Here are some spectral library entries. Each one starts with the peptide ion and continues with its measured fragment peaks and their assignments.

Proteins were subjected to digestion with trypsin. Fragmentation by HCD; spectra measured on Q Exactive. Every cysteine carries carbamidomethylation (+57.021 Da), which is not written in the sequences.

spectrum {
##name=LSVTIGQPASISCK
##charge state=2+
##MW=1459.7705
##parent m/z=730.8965
# peak_mz	relative abundance	ion
183.114	0.132	b2-H2O
187.144	0.179	int(TI-CO)
193.098	0.087
197.128	0.089	int(TI-H2O)
198.088	0.097
201.124	0.363	b2
215.139	0.229	int(TI)
217.082	0.103
238.118	0.165	int(PAS-H2O)
248.071	0.088	int(SC)
249.124	0.132
256.131	0.179	int(PAS)
270.145	0.255	int(SVT-H2O)
282.107	0.095
282.182	0.095	b3-H2O
288.157	0.156	int(SVT)
294.149	0.097
296.197	0.094
307.143	0.171	y2
383.229	0.268	b4-H2O
392.216	0.095
393.214	0.097
394.176	0.436	y3
401.241	0.105	b4
478.228	0.101
507.259	0.123	y4
576.280	0.087	y5-H2O
577.293	0.096
594.295	0.222	y5
660.816	0.088
665.336	0.088	y6
762.383	1.000	y7
821.430	0.108
873.417	0.180	y8-NH3
919.422	0.102
947.463	0.266	y9
962.450	0.096
1060.532	0.121
1073.526	0.094
1118.540	0.097
}
ID confidence: 99%

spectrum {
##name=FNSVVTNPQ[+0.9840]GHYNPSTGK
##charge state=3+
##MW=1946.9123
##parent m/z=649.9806
# peak_mz	relative abundance	ion
183.113	0.313	int(VT-H2O)
187.108	0.794	y2-NH3
201.124	0.311	int(VT)
204.135	0.501	y2
216.098	0.229	int(TN)
217.099	0.731
226.119	0.331
234.124	0.217	a2
245.093	0.569	b2-NH3
262.119	0.754	b2
284.125	0.218	int(PQ[+0.9840]G)
304.129	0.244
305.183	0.297	y3
312.156	0.235
331.141	0.642	b3-H2O
349.151	0.236	b3
385.189	0.354
403.202	0.311
489.268	1.000	y5
491.758	0.253
571.323	0.307
593.780	0.763	y11++
598.357	0.237
603.313	0.367	y6
633.252	0.233
642.363	0.527
698.289	0.536	int(PQ[+0.9840]GHYN)
701.321	0.246	y13++
757.387	0.592
766.374	0.463	y7
798.364	0.391
859.467	0.482
885.455	0.250
886.445	0.222
899.423	0.229
903.432	0.226	y8
960.453	0.498	y9
982.497	0.584
983.504	0.703
1186.547	0.765	y11
}
ID confidence: 95%

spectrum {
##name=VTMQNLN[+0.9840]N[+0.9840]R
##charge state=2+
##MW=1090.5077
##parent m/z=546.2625
# peak_mz	relative abundance	ion
183.113	0.084	b2-H2O
200.139	0.027	int(NL-CO)
201.123	0.123	b2
205.101	0.081	int(TM-CO)
226.083	0.026
228.134	0.019	int(NL)
233.096	0.032	int(TM)
240.135	0.017
243.080	0.038
243.108	0.026	int(QN)
255.109	0.023
260.107	0.085	int(MQ)
272.135	0.024	y2-H2O
273.119	0.049	y2-NH3
290.146	1.000	y2
314.153	0.027	b3-H2O
339.167	0.020
357.124	0.016
359.169	0.031
370.136	0.018
371.679	0.016
374.150	0.031	int(MQN)
387.159	0.025
388.147	0.035	y3-NH3
391.160	0.016
405.174	0.232	y3
448.220	0.026
518.258	0.108	y4
528.242	0.016
563.247	0.025
615.278	0.052	y5-NH3
632.301	0.160	y5
742.350	0.038
743.329	0.107	y6-NH3
760.360	0.175	y6
856.369	0.018
874.385	0.018
891.399	0.182	y7
892.414	0.089
992.451	0.099	y8
}
ID confidence: 99%

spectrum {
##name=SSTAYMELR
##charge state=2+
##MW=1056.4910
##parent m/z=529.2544
# peak_mz	relative abundance	ion
191.118	0.081
196.108	0.045
212.103	0.051
213.087	0.047
214.086	0.102
219.112	0.037
224.102	0.050
231.113	0.057
240.098	0.243
258.108	0.344	b3-H2O
271.176	0.091	y2-NH3
283.141	0.045
288.203	0.495	y2
302.149	0.073
324.179	0.086
329.146	0.076	b4-H2O
356.179	0.111	y5++
360.154	0.049
382.210	0.041
399.236	0.065	y3-H2O
401.221	0.076
417.245	0.258	y3
473.257	0.078
483.255	0.060
500.282	0.450
564.281	0.367
604.311	0.037
620.325	0.054
630.324	0.063
632.352	0.050
643.337	0.061
647.351	1.000
711.349	0.491	y5
718.388	0.802
775.414	0.047
782.386	0.316	y6
819.435	0.484
829.419	0.086
883.434	0.089	y7
906.473	0.042
}
ID confidence: 99%